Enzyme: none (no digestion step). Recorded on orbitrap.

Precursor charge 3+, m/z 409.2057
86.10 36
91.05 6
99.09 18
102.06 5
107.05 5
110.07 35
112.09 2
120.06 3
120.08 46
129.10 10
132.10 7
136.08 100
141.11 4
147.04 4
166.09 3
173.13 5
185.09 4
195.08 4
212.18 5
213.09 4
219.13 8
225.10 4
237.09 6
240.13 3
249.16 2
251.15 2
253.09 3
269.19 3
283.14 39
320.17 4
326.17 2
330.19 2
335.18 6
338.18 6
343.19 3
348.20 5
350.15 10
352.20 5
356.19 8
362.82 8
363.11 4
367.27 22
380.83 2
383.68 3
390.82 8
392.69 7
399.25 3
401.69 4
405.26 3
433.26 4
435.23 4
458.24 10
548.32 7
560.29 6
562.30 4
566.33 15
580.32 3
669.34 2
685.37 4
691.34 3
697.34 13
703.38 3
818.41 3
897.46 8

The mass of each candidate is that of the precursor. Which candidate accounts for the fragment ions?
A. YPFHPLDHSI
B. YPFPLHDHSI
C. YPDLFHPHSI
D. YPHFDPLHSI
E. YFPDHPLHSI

(E)
b and y ions matched in the spectrum: 4 for A, 4 for B, 3 for C, 4 for D and 8 for E.

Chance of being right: 99%
Peak identities: y1 at 132.10 | y2 at 219.13 | y3 at 356.19 | y5 at 566.33 | y6 at 703.38 | y6 2+ at 352.20 | y7 at 818.41 | y8 2+ at 458.24 | y3-H2O at 338.18 | y5-H2O at 548.32 | y6-H2O at 685.37 | y6-H2O 2+ at 343.19 | y8-H2O at 897.46 | a2 at 283.14 | int PD-CO at 185.09 | int PD at 213.09 | int HS at 225.10 | int LH at 251.15 | int DH at 253.09 | int HPL at 348.20 | int PDH at 350.15 | int PLHS at 435.23 | int PDHPL at 560.29 | int PDHPLH at 697.34 | immonium L/I at 86.10 | immonium H at 110.07 | immonium F at 120.08 | immonium Y at 136.08